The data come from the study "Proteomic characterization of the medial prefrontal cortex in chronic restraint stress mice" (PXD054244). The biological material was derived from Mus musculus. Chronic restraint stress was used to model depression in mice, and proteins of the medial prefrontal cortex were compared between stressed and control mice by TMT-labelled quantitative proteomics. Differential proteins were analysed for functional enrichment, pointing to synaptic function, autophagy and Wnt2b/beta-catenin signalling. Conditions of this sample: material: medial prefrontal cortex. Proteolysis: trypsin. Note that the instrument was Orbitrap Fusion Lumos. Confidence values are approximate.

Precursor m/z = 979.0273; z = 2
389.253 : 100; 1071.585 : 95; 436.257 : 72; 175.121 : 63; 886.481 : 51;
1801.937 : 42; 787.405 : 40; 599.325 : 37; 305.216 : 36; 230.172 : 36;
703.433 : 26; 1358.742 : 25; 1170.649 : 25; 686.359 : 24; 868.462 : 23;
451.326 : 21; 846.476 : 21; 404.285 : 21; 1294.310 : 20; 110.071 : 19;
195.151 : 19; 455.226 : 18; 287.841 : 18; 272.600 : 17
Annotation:
y1+ +R: 175.121
y3+ +LT: 389.253
y8+: 846.476
y10+ +PQ: 1071.585
y11+ +V: 1170.649
y13+ +ST: 1358.742
b1+ +[TMTpro]-M: 436.257
b2+ +Y: 599.325
b3+ +S: 686.359
b4+ +T: 787.405
b5+ +V: 886.481
b5-H2O+: 868.462
int(PQASA): 455.226
whole tag: 305.216
Peptide call: [TMTpro]-MYSTVPQASALDLTR, near certain, 99%
Mods: a TMTpro tag on the N-terminus; Matched intensity: 73%; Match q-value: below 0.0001; Protein: Importin-13 (Ipo13, Q8K0C1); Protein's organism: Mus musculus; Order not shown by the fragments: P6-Q7, A8-D12, L13-T14